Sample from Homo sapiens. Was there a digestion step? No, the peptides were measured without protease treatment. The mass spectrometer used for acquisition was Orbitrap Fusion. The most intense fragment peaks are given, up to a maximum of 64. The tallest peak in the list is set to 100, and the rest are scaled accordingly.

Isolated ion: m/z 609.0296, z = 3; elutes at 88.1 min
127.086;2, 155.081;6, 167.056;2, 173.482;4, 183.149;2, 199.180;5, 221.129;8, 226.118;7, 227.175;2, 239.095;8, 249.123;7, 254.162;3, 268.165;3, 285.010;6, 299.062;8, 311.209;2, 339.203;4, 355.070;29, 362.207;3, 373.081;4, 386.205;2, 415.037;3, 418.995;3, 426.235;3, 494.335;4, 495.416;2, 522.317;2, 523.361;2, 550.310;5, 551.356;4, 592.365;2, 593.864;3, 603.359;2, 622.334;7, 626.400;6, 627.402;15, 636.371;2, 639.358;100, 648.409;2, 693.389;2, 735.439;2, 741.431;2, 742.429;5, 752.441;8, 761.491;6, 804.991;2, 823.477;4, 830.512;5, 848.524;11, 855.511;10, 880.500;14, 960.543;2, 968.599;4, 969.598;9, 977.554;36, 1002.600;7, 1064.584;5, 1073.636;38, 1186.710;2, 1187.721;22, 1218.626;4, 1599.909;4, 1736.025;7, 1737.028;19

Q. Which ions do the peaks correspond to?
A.
* 386.21 = y4
* 639.36 = y6 +PR
* 752.44 = y7 +L
* 823.48 = y8 +A
* 880.50 = y9 +G
* 977.55 = y10 +P
* 1064.58 = y11 +S
* 227.18 = b2 +LL
* 494.34 = b5 +GPL
* 551.36 = b6 +G
* 648.41 = b7 +P
* 761.49 = b8 +L
* 848.52 = b9 +S
* 1002.60 = b11 +PG
* 1073.64 = b12 +A
* 1186.71 = b13 +L
* 1736.03 = b18
* 622.33 = y6-NH3
* 830.51 = b9-H2O
* 199.18 = a2
* 523.36 = a6
* 603.36 = prec-NH3^3+
* 127.09 = int(GP-CO)
* 155.08 = int(GP)
* 226.12 = int(PGA)
* 254.16 = int(PR)
* 268.17 = int(LGP)
* 339.20 = int(PGAL)
* 550.31 = int(PRPAQ)

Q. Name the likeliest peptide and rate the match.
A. LLGPLGPLSPGALPRPAQA, confident, 99%